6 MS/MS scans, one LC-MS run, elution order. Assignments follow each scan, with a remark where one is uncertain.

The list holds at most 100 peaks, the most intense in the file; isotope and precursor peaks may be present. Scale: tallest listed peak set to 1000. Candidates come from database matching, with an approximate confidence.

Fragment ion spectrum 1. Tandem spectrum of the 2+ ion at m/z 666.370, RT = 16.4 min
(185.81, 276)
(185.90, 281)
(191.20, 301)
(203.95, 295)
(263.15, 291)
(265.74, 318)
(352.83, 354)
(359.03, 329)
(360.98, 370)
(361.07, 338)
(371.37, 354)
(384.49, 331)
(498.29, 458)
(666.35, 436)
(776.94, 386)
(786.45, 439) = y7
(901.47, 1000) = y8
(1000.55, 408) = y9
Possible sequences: {"AIFVDEGPSLKR": "highly likely"}
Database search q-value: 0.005; From protein: Large ribosomal subunit protein uL22 (rplV, Q8KAH7)

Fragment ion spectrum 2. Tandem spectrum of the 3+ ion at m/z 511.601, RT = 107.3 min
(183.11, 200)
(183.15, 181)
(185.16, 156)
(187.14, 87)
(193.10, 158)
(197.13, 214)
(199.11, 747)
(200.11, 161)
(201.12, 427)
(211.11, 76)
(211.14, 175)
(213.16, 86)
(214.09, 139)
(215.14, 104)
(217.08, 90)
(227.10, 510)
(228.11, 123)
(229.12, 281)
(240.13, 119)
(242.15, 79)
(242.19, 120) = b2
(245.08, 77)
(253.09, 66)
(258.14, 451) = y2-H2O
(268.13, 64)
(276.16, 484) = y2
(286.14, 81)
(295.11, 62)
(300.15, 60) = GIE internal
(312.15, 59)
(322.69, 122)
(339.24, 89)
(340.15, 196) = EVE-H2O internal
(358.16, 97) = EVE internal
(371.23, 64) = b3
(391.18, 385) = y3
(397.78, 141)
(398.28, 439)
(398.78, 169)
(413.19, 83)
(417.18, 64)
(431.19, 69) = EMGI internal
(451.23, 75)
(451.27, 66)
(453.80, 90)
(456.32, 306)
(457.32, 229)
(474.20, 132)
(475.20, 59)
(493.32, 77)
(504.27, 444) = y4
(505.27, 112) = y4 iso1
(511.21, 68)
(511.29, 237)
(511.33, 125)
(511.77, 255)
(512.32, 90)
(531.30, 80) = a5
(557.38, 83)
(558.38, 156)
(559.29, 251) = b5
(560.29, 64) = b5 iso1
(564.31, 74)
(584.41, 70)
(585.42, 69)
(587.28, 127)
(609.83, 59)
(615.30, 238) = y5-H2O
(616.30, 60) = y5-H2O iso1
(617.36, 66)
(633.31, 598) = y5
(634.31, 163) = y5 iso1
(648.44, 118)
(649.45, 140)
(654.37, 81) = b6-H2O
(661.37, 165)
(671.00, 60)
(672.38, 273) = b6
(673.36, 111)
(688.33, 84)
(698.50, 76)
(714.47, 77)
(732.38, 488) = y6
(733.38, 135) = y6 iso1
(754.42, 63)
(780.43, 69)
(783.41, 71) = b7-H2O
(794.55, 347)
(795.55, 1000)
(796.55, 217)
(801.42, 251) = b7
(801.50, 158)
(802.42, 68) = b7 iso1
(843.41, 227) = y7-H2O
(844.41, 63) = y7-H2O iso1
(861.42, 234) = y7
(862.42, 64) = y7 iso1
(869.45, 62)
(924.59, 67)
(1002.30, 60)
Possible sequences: {"LKEMGIEVEIDEK": "almost certain"}
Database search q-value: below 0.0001; From protein: ATP-dependent Clp protease, ATP-binding subunit ClpC (clpC, Q8KFX9)

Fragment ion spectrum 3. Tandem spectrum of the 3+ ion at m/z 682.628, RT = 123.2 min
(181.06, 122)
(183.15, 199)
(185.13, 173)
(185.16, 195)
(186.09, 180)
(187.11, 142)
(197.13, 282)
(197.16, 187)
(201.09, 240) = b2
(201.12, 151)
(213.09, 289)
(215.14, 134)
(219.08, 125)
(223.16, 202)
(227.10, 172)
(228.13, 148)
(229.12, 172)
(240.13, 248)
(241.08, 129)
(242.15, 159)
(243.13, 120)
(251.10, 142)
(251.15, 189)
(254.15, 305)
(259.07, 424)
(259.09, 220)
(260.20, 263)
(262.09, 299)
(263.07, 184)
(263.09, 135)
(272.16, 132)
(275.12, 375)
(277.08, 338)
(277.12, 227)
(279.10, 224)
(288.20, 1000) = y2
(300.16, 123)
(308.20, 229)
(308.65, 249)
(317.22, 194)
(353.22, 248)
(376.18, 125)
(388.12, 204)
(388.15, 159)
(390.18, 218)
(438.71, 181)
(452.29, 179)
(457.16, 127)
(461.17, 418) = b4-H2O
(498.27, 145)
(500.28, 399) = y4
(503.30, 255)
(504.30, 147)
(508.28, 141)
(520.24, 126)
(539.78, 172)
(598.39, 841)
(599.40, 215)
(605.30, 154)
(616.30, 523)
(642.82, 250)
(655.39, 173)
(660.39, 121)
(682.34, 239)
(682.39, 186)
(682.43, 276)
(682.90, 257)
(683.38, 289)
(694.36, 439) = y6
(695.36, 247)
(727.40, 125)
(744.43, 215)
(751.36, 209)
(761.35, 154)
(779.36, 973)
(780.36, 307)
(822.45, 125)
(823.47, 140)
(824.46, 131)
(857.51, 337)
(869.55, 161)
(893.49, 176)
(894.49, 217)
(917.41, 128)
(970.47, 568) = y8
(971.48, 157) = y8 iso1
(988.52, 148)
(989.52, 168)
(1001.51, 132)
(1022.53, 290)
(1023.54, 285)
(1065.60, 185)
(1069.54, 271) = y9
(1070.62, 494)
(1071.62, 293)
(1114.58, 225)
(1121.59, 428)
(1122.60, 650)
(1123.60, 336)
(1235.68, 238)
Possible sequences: {"EAYDMYGM[Oxidation]VFEGHPDLR": "more likely than not", "EAYDM[Oxidation]YGMVFEGHPDLR": "less likely"}
Localization is not certain.
From protein: NADH-quinone oxidoreductase subunit C (ndhJ, Q8KEC1)

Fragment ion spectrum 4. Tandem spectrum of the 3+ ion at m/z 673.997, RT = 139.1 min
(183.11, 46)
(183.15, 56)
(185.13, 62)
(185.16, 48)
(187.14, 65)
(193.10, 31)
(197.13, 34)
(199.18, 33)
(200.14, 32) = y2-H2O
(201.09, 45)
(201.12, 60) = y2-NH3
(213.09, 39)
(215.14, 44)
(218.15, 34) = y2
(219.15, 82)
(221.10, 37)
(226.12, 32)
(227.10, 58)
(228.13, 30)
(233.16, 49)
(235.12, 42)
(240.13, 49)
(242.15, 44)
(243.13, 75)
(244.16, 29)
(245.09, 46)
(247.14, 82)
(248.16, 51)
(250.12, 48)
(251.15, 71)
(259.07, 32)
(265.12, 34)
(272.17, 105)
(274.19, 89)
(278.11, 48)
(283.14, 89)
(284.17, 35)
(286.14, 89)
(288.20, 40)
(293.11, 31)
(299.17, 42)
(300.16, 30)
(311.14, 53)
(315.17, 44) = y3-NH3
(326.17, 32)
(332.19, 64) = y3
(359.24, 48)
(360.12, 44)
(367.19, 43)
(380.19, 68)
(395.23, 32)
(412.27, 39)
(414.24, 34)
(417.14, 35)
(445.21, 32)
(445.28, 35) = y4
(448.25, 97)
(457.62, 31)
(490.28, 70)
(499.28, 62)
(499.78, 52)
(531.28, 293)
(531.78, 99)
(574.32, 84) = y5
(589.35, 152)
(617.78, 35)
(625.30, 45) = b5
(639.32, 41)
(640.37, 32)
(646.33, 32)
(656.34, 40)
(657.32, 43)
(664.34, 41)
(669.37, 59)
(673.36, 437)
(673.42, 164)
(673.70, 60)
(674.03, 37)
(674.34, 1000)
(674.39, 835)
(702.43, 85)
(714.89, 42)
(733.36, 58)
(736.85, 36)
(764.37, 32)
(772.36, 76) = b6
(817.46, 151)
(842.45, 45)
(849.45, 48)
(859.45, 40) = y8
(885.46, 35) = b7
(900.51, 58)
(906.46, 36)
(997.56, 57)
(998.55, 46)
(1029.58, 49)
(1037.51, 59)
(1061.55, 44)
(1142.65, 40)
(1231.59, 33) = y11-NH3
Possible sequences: {"FKSDFFIEM[Oxidation]DGLEINAK": "highly likely"}
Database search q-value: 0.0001; From protein: Phosphocarrier protein HPr (ptsH, Q8KAF1)

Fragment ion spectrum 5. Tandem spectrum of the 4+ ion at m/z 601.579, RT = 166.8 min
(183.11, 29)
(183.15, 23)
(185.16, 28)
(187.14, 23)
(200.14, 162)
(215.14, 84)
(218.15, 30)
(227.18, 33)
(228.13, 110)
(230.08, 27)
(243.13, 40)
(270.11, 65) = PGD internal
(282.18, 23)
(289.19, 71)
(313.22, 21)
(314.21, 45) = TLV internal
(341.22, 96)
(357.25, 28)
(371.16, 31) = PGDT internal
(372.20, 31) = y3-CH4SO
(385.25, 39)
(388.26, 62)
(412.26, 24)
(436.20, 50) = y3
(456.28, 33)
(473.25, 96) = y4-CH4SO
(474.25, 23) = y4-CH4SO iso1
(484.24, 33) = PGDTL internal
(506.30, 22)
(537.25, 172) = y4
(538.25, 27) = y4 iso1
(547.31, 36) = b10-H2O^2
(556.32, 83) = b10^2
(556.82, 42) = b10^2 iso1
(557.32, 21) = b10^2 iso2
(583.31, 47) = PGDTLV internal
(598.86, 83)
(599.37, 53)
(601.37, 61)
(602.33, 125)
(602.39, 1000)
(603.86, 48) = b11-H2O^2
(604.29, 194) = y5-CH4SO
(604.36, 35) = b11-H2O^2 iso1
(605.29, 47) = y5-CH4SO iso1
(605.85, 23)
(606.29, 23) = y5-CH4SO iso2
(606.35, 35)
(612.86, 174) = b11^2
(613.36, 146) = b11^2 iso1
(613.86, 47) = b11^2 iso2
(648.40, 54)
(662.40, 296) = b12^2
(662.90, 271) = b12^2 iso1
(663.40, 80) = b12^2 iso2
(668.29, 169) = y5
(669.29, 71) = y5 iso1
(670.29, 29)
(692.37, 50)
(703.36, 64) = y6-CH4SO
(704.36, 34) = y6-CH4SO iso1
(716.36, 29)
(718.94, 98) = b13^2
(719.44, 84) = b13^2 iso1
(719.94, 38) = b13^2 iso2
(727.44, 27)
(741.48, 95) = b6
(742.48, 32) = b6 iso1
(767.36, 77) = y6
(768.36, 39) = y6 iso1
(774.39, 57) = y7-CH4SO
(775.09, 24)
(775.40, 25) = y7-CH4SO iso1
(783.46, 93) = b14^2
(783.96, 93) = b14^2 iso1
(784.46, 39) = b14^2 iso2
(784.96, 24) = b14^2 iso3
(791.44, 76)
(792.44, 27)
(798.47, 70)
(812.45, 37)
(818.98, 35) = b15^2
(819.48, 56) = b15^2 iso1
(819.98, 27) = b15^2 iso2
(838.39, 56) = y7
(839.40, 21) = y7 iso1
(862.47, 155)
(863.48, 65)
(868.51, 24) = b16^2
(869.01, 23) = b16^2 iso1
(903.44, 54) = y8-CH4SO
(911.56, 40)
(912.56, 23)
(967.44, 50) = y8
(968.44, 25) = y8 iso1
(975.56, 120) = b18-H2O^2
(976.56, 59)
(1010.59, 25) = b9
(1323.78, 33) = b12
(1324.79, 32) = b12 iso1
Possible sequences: {"FRKPVLPGDTLVIEAVMTNM[Oxidation]R": "almost certain"}
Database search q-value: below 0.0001; From protein: Bifunctional enzyme LpxC/FabZ (lpxC/fabZ, Q8KBX0)
Further peaks fit a co-eluting peptide: NLLAVADM[Oxidation]LVK/2 at m/z 601.85, with b2 228.13, b3 341.22, b4 412.26, y4 506.30, y6 692.37, y7 791.44, y8 862.47

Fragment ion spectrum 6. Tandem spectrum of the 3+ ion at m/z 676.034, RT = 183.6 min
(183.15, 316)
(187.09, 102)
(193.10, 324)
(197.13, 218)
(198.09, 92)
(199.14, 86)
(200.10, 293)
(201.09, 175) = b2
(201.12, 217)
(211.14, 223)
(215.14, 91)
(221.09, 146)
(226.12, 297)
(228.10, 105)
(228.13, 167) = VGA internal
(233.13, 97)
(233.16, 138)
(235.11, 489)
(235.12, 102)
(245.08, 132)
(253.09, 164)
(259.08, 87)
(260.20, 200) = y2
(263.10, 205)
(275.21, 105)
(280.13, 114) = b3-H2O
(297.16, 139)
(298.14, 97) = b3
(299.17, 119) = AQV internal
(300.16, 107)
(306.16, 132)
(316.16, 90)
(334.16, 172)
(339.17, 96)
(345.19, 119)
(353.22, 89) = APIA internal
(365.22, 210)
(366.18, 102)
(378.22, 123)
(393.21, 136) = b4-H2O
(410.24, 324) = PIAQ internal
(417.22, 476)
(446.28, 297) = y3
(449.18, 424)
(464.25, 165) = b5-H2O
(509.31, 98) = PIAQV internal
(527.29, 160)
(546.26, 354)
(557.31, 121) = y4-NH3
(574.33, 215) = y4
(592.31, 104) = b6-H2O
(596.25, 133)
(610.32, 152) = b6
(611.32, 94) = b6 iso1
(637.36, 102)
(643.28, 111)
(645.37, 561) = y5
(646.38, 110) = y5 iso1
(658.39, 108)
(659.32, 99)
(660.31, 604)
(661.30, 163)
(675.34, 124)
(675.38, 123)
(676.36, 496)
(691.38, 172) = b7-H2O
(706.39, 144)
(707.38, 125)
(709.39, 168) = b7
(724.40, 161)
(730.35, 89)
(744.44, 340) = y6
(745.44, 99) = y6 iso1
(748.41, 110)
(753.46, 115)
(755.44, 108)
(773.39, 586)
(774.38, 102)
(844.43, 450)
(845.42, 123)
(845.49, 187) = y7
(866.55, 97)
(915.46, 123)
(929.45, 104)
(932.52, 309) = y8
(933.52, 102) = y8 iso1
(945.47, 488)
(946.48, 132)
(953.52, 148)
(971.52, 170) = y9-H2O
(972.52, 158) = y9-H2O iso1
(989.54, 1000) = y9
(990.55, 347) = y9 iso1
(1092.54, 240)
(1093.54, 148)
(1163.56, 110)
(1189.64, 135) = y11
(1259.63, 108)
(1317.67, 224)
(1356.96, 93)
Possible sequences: {"EAPIAQVGASIGSTVAQWLK": "highly likely"}
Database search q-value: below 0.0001; From protein: Chloride channel, putative (CT1391, Q8KCM3)

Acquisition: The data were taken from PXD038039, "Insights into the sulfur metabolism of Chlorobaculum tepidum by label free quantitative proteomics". Species: Chlorobaculum tepidum TLS. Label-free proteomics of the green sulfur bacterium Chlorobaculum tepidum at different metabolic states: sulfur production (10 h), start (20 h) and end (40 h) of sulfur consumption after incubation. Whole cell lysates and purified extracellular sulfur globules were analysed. Sample details: material: whole cell lysate; time: 20 hours post incubation. Protein digestion was performed with trypsin. The peptide ions were fragmented by HCD.